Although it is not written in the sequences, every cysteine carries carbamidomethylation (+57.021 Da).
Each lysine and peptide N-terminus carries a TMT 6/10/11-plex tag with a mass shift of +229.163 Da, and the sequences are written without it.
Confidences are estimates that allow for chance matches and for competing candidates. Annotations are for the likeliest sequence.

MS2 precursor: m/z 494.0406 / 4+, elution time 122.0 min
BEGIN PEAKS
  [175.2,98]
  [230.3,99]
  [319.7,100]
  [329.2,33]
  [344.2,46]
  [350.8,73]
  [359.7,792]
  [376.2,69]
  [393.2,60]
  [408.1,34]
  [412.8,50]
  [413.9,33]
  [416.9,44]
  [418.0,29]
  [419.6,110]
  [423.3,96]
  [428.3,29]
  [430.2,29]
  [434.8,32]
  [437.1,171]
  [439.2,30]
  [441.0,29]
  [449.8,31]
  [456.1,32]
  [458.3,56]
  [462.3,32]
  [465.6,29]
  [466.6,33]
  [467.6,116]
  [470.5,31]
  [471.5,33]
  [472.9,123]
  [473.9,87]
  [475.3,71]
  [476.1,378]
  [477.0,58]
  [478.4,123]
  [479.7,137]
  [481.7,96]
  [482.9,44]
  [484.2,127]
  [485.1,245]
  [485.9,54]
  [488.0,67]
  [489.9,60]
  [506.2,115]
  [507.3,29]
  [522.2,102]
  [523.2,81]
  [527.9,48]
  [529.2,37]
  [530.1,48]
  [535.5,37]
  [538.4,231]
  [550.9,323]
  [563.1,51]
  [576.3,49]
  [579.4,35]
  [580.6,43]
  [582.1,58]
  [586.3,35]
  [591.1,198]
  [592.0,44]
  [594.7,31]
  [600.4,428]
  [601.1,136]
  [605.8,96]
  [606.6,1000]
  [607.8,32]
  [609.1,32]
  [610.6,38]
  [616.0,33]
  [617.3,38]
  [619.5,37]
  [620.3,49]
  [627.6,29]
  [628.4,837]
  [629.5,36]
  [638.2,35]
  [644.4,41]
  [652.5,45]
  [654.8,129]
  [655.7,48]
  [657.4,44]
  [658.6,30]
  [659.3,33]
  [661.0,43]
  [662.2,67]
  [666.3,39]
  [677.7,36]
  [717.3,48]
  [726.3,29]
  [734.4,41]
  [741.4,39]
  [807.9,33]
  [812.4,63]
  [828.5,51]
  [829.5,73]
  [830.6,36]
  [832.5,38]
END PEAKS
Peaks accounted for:
175.2  y1
359.7  y3++
550.9  y7++
393.2  b1
506.2  b2
717.3  b4
628.4  b9++
538.4  b10+++
600.4  b11+++
478.4  a2
507.3  b2 isotope
Match: YIPNRGPLDKWR
Posterior probability: 99%
Chemical formula: C86[13C]8H147N23[15N]2O21; Monoisotopic mass: 1972.1412 Da; Matched intensity: 32%; Bonds covered: 7 of 11; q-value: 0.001; Observed mass: 1972.133 Da; Order not fixed by the main ion series: P3-N4, G6-D9

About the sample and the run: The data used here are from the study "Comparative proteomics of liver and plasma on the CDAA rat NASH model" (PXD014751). The sample was taken from Rattus norvegicus. The sample: strain: Han Wistar (RjHan:WI); time: 12 weeks on diet; diet: CDAA and CSAA animals mixed in one TMT plex. The protease used was trypsin. Mass spectrometer: Orbitrap Fusion Lumos. Fragmentation method: CID. Fragments were measured at unit resolution, so match them within 0.5 m/z.